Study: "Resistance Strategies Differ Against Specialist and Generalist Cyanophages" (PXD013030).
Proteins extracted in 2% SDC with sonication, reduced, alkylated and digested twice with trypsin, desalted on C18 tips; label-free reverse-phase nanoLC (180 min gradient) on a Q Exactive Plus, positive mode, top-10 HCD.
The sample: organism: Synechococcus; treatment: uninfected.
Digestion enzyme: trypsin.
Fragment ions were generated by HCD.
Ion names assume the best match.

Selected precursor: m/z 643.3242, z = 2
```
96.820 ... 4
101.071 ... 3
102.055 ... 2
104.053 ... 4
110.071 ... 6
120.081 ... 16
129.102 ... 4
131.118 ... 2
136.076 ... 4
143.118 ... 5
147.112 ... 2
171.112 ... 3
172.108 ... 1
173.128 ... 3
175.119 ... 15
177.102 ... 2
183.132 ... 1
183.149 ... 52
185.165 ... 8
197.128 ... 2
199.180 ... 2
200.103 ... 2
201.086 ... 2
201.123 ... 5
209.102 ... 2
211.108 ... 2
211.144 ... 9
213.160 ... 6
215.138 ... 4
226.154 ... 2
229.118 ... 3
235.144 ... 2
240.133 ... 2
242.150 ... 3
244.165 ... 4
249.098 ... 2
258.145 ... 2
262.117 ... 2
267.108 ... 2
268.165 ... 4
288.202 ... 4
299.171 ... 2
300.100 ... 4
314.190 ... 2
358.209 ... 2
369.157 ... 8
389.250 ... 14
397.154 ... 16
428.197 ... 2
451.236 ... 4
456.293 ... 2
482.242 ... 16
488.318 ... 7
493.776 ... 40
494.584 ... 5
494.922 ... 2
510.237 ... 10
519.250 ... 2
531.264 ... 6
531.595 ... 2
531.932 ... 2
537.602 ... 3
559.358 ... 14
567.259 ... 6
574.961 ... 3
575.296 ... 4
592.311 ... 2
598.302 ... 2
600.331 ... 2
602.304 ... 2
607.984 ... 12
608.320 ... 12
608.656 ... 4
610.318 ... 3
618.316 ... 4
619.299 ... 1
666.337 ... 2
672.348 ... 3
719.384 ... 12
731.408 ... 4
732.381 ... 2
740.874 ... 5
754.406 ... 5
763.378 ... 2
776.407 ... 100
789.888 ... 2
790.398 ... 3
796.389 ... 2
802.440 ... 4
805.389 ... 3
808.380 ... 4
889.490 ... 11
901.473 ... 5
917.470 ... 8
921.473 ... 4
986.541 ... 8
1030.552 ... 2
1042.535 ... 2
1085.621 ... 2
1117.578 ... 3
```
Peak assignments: 101.071 = Q immonium, 104.053 = M immonium, 143.118 = int. IG-CO, 171.112 = int. IG, 173.128 = int. VT-CO, 175.119 = y1+, 183.149 = int. PI-CO, 197.128 = int. TL-H2O, 201.123 = int. VT, 211.144 = int. PI, 215.138 = int. TL, 268.165 = int. PIG, 288.202 = y2+, 300.100 = b3+, 369.157 = a4+, 389.250 = y3+, 397.154 = b4+, 428.197 = int. PIGC[+57.0215], 482.242 = a5+, 488.318 = y4+, 493.776 = y9++, 510.237 = b5+, 559.358 = y5+, 567.259 = b6+, 598.302 = int. PIGC[+57.0215]AV, 719.384 = y6+, 776.407 = y7+, 889.490 = y8+, 986.541 = y9+, 1117.578 = y10+
First choice: [-17.0265]-QGMPIGC[+57.0215]AVTLR
Certainty: 0.99
Precursor mass error: +1.5 ppm
Backbone bonds with an ion: 10 of 11
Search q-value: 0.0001
Observed mass: 1284.634 Da